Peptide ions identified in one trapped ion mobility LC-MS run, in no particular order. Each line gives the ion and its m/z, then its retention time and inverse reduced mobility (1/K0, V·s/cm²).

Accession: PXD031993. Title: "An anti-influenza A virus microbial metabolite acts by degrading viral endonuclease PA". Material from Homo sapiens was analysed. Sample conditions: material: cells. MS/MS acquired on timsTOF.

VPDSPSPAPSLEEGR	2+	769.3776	27.3	0.990
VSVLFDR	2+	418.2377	36.4	0.781
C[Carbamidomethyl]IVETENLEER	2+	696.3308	28.5	0.991
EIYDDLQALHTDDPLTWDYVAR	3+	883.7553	77.6	1.001
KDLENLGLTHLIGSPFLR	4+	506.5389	69.6	0.847
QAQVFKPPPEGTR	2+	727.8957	17.7	1.004
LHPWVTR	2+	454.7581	19.3	0.822
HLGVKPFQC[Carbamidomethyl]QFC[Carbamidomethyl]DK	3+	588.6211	27.9	0.888
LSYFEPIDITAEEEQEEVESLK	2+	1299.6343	79.1	1.334
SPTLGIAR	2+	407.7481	22.4	0.770
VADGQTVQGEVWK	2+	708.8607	28.9	0.985
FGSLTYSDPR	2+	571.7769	30.1	0.905
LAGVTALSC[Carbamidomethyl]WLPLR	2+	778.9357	83.0	1.054
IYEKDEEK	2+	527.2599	6.7	0.891
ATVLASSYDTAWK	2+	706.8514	43.5	0.994
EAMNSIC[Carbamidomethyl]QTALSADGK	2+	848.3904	35.2	1.082
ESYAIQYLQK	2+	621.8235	38.8	0.956
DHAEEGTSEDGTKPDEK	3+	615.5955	6.7	0.897
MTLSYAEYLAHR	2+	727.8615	47.2	1.049
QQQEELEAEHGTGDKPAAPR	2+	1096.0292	9.6	1.202
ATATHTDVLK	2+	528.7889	8.4	0.882
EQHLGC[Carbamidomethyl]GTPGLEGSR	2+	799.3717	16.4	1.028
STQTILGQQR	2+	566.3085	17.2	0.893
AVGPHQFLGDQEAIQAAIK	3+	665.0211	50.3	0.875